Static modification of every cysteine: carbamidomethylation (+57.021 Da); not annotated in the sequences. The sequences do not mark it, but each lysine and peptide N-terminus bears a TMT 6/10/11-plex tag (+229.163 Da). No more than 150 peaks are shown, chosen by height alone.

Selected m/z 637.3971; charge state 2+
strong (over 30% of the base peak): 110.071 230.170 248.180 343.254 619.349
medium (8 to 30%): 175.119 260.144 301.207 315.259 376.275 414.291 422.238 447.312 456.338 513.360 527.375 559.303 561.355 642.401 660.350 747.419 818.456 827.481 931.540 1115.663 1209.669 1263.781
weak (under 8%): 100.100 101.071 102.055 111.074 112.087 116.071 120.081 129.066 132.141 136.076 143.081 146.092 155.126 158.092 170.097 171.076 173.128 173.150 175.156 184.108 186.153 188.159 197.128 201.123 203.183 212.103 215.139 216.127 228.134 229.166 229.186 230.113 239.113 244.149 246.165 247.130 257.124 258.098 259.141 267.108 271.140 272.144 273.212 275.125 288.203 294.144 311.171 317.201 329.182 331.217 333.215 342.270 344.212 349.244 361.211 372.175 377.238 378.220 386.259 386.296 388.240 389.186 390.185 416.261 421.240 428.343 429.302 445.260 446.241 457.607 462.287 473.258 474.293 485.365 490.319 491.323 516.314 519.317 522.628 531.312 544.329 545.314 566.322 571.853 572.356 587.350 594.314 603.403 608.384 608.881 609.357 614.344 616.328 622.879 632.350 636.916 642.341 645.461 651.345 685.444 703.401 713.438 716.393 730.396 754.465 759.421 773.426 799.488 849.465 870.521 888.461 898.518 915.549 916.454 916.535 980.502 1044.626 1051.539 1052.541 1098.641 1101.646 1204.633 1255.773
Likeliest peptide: IIADANAK
Confidence: 99%
Calculated monoisotopic mass: 1272.7807 Da
Precursor mass error: -0.9 ppm
Intensity explained: 35%
Cleavages seen: 7 of 7
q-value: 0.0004
Species: Staphylococcus aureus
Measured neutral mass: 1272.780 Da
What each peak is: 376.275 y1 | 447.312 y2 | 561.355 y3 | 747.419 y5 | 818.456 y6 | 931.540 y7 | 343.254 b1 | 456.338 b2 | 527.375 b3 | 642.401 b4 | 713.438 b5 | 827.481 b6 | 898.518 b7 | 429.302 y2-H2O | 544.329 y3-NH3 | 730.396 y5-NH3 | 315.259 a1 | 428.343 a2 | 685.444 a5 | 799.488 a6 | 870.521 a7 | 257.124 ANA internal | 230.170 intact tag

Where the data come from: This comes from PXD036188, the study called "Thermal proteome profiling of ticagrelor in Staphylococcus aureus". The sample material stems from Staphylococcus aureus. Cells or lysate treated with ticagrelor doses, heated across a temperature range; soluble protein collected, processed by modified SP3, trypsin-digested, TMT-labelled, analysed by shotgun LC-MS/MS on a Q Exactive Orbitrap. Experimental condition: tmt mix: ticagrelor doses and temperatures (2D thermal proteome profiling). Enzymatic digestion was performed using trypsin. What were the spectra measured on? Q Exactive.